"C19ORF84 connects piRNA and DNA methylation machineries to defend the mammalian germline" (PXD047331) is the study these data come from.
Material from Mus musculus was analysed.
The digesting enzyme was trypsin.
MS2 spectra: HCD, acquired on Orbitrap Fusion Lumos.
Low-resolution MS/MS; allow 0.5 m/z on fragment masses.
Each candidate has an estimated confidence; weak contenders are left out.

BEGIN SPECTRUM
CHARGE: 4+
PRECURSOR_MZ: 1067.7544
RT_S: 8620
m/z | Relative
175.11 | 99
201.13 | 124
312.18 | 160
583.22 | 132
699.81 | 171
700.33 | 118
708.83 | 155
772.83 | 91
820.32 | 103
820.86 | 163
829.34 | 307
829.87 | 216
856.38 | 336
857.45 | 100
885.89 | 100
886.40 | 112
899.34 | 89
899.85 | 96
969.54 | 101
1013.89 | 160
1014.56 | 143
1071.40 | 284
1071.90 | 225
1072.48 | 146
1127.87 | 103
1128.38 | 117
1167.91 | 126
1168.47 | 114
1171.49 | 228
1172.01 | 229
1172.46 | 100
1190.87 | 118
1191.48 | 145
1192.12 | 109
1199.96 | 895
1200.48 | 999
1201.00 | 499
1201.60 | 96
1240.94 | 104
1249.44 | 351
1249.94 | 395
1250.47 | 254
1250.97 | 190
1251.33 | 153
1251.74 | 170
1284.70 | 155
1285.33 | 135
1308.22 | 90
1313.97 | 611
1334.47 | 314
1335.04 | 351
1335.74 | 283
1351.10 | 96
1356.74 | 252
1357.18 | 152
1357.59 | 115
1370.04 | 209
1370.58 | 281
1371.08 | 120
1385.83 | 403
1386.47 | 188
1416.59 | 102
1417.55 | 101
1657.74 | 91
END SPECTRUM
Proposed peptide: ISESTAQNYAHLTIAGLVGSIDNDFC(+57.02)GTDM(+15.99)TIGTDSALHR
Confidence: 99%
PTMs: carbamidomethylation on C26 and oxidation on M30 | Calculated monoisotopic mass: 4266.9798 Da | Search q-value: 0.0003 | Neutral mass: 4266.988 Da
Ions assigned: y22^2 at 1200.48, y37^3 at 1313.97, y39^3 at 1385.83, y23^2 at 1249.94, y25^2 at 1335.04, y8 at 856.38, b16^2 at 829.34, y19^2 at 1071.40, y26^2 at 1370.58, y38^3 at 1356.74, y21^2 at 1171.49, y2 at 312.18, y18^2 at 1013.89, y36^3 at 1284.70, b13^2 at 708.83, y5 at 583.22, b2 at 201.13, b7-17 at 700.33, y20^2 at 1128.38, b13 at 1416.59, y9 at 969.54, b13+i at 1417.55, b17^2 at 885.89, y8+i at 857.45, y1 at 175.11, b16 at 1657.74, y16^2 at 899.34